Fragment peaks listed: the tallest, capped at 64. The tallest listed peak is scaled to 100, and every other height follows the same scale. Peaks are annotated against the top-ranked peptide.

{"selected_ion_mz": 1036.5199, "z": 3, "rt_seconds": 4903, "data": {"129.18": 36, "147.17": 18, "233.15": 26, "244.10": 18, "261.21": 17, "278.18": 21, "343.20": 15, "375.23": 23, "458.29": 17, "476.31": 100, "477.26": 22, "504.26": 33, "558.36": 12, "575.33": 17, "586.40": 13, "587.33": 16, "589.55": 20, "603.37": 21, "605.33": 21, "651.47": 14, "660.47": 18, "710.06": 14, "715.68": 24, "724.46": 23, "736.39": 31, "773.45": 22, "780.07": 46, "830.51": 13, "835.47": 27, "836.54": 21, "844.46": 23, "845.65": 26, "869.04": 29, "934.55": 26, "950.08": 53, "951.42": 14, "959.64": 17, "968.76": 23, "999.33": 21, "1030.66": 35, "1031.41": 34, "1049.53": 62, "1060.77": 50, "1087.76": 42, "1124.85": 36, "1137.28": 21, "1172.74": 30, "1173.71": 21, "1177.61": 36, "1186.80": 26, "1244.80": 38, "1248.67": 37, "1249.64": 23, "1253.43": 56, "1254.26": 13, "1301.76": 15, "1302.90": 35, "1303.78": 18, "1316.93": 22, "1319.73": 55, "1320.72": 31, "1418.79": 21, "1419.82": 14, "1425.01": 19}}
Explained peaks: y1 +K (147.17), y2 +M (278.18), y4 +PT (476.31), y5 +E (605.33), y6 +M (736.39), y7 +V (835.47), y8 +V (934.55), y9 +D (1049.53), y10 +K (1177.61), y10²⁺ (589.55), y11 +A (1248.67), y12 +A (1319.73), y12²⁺ (660.47), y13 +V (1418.79), y13²⁺ (710.06), y17²⁺ (968.76), y19²⁺ +AI (1060.77), y20²⁺ +K (1124.85), y22²⁺ +QE (1253.43), y23²⁺ +V (1302.90), y23³⁺ (869.04), y25³⁺ +NE (950.08), b2 +LF (261.21), b3 +N (375.23), b4 +E (504.26), b5 +V (603.37), b10 (1172.74), b11 +E (1301.76), b11²⁺ (651.47), b13²⁺ +EQ (780.07), b14²⁺ +M (845.65), b19²⁺ (1087.76), b20²⁺ +V (1137.28), b21²⁺ +V (1186.80), b23²⁺ +ME (1316.93), y1-H2O (129.18), y4-H2O (458.29), y17-H2O²⁺ (959.64), a2 (233.15), a5 (575.33), y4 13C (477.26), b10 13C (1173.71), y11 13C (1249.64), y12 13C (1320.72), y13 13C (1419.82)
Candidate: LFNEVQEKAIEEQMVAAKDVVMEPTMK
Reliability: 0.99
Runners-up: none close
Modifications: none
Calculated mass: 3106.5389 Da
Explained intensity: 78%
Protein's organism: Homo sapiens
Precursor neutral mass: 3106.538 Da

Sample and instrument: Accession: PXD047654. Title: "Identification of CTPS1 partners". Taxonomy: Homo sapiens. Digest: trypsin. Acquisition: HCD on Orbitrap Fusion. Fragments were measured at unit resolution, so match them within 0.5 m/z.